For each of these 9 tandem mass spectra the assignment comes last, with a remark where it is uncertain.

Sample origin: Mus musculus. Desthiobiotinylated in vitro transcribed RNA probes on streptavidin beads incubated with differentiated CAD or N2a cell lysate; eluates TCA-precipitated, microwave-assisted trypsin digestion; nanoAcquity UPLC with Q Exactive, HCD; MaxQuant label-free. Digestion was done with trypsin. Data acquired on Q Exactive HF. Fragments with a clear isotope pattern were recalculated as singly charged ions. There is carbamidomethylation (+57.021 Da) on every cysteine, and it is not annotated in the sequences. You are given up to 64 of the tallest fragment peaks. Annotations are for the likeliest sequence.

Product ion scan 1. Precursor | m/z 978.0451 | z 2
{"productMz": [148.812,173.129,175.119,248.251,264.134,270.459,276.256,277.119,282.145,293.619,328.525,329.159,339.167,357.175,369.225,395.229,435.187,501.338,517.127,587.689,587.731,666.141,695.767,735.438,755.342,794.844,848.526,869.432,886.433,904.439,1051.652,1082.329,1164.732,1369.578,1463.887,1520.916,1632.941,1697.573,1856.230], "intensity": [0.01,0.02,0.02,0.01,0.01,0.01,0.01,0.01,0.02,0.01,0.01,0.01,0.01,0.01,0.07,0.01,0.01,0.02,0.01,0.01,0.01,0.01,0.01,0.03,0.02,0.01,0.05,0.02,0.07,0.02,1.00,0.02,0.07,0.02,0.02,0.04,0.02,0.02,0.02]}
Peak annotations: [(501.338, "y5"), (1051.652, "y11"), (1164.732, "y12"), (1463.887, "y15"), (435.187, "b4"), (904.439, "b9"), (886.433, "b9-H2O"), (277.119, "internal-FE"), (357.175, "internal-GPTT"), (395.229, "internal-PPIS")]
Shortlist: {"SAFEGPTTLPPISGVALLGK": "fairly confident"}
PTMs: none; Calculated monoisotopic mass: 1954.0775 Da; Mass error: -1.0 ppm; Explained intensity: 70%; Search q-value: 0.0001; Organism: Mus musculus

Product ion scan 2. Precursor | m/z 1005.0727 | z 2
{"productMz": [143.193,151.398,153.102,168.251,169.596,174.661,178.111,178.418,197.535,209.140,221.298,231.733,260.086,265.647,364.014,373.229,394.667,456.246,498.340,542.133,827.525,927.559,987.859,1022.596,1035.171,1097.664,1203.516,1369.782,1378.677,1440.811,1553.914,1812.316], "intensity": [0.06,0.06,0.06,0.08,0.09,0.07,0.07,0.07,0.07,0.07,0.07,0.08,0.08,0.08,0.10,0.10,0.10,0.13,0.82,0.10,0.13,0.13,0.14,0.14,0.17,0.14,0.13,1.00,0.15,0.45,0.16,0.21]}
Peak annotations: [(498.340, "y4"), (927.559, "y8"), (1097.664, "y10"), (1369.782, "y13"), (1440.811, "y14"), (1553.914, "y15"), (456.246, "b4")]
Shortlist: {"LQDVLASNAGLTQSIPILR": "fairly confident"}
PTMs: none; Calculated monoisotopic mass: 2008.1317 Da; Mass error: -0.4 ppm; Explained intensity: 53%; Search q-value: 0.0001; Organism: Mus musculus

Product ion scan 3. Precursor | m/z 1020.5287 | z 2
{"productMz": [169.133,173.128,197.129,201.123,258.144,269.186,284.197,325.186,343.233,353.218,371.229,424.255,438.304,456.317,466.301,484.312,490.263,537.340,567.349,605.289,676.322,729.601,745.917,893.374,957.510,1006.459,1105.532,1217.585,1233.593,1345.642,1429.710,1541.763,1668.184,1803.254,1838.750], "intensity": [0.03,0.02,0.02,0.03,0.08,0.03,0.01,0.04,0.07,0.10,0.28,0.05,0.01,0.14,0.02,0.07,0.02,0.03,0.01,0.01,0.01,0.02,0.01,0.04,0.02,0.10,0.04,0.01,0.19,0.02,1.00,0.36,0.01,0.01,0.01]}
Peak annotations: [(1541.763, "y14"), (371.229, "b4"), (353.218, "b4-H2O"), (343.233, "a4")]
Shortlist: {"VVATKQGNAVTLGDYYQGR": "tentative"}

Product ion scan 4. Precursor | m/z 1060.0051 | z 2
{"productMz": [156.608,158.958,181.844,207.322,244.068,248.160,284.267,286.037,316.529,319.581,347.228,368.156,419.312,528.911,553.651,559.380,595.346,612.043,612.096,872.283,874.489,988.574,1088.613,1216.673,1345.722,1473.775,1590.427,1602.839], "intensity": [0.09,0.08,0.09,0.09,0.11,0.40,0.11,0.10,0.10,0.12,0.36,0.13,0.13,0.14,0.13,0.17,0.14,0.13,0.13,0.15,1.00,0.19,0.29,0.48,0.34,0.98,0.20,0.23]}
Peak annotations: [(248.160, "y2"), (347.228, "y3"), (559.380, "y5"), (874.489, "y8"), (1088.613, "y10"), (1216.673, "y11"), (1345.722, "y12"), (1473.775, "y13")]
Shortlist: {"SGEDEQQEQTIAEDLVVTK": "fairly confident"}
PTMs: none; Calculated monoisotopic mass: 2117.9964 Da; Mass error: -0.4 ppm; Explained intensity: 61%; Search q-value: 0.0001; Organism: Mus musculus

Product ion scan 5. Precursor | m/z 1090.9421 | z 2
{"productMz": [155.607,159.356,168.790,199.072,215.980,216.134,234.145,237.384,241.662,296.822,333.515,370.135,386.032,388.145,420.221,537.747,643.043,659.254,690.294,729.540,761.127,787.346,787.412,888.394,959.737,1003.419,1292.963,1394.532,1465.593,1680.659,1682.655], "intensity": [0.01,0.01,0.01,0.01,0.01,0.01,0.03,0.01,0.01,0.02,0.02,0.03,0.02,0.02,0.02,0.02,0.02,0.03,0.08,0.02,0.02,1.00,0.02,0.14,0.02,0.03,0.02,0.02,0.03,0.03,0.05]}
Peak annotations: [(234.145, "y2"), (690.294, "y6"), (787.346, "y7"), (888.394, "y8"), (1003.419, "y9"), (1680.659, "y15"), (388.145, "b4"), (1394.532, "b13"), (216.134, "y2-H2O"), (370.135, "b4-H2O")]
Shortlist: {"GNSELSEAENM[Oxidation]DTPPDDESK": "fairly confident"}
PTMs: oxidation on M11; Calculated monoisotopic mass: 2179.8699 Da; Mass error: -0.1 ppm; Explained intensity: 78%; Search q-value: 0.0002; Organism: Mus musculus

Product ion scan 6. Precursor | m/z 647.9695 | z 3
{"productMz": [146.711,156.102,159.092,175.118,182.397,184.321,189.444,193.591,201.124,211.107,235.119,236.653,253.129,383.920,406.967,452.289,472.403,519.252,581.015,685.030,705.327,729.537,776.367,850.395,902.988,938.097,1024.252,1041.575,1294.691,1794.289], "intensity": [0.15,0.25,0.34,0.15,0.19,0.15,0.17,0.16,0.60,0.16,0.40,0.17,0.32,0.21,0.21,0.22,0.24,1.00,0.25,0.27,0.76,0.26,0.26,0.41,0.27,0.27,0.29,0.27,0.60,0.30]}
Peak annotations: [(175.118, "y1"), (519.252, "y5"), (705.327, "y6"), (776.367, "y7"), (850.395, "b8"), (159.092, "immonium W")]
Shortlist: {"KDDGISFSSQTAWAGSER": "fairly confident"}
PTMs: none; Calculated monoisotopic mass: 1940.8864 Da; Mass error: +0.1 ppm; Explained intensity: 31%; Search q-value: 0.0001; Organism: Mus musculus

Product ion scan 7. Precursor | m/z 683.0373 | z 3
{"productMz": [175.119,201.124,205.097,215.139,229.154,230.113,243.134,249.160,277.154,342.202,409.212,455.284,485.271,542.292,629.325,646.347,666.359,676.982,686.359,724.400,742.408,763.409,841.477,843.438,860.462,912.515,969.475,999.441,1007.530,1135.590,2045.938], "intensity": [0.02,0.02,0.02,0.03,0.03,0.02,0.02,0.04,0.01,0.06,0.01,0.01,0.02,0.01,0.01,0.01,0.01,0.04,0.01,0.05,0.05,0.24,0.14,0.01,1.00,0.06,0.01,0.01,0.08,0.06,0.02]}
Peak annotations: [(175.119, "y1"), (666.359, "y6"), (763.409, "y7"), (860.462, "y8"), (1007.530, "y9"), (1135.590, "y11"), (230.113, "b2"), (542.292, "b5"), (629.325, "b6"), (742.408, "b7"), (841.477, "b8"), (912.515, "b9"), (843.438, "y8-NH3"), (724.400, "b7-H2O"), (201.124, "internal-SI")]
Shortlist: {"TQQLASIVAGAFPPSAVYAR": "confident"}
PTMs: none; Calculated monoisotopic mass: 2046.0898 Da; Mass error: +0.1 ppm; Explained intensity: 84%; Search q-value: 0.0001; Organism: Mus musculus

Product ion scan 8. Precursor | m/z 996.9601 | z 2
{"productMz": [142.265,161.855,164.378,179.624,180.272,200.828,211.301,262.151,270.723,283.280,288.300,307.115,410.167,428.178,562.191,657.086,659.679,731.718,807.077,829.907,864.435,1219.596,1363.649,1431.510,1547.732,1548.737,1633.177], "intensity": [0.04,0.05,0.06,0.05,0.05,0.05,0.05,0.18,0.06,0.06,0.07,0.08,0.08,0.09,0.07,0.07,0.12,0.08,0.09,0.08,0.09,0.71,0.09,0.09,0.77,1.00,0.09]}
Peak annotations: [(262.151, "y2"), (1219.596, "y11"), (1363.649, "y13"), (1547.732, "y15"), (428.178, "b5-H2O"), (1548.737, "y15 13C")]
Shortlist: {"ASESAPSGSPSATPLEFDSR": "tentative"}

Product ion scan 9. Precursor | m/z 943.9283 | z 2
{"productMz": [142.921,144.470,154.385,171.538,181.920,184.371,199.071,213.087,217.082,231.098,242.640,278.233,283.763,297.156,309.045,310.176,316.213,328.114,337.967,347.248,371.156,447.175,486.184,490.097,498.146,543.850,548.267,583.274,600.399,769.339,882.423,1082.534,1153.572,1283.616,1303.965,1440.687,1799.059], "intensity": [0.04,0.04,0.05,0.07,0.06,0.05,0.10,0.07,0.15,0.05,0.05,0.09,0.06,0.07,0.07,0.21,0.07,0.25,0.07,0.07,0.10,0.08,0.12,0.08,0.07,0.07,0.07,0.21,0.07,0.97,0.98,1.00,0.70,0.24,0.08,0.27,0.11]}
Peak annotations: [(310.176, "y2"), (583.274, "y5"), (769.339, "y7"), (882.423, "y8"), (1082.534, "y10"), (1153.572, "y11"), (1440.687, "y14"), (217.082, "b2"), (447.175, "b4"), (199.071, "b2-H2O"), (328.114, "b3-H2O"), (486.184, "b5-H2O"), (213.087, "internal-TE-H2O"), (231.098, "internal-TE")]
Shortlist: {"DTETGTEASILGESGEYK": "fairly confident"}
PTMs: none; Calculated monoisotopic mass: 1885.8429 Da; Mass error: -0.5 ppm; Explained intensity: 75%; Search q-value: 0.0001; Organism: Mus musculus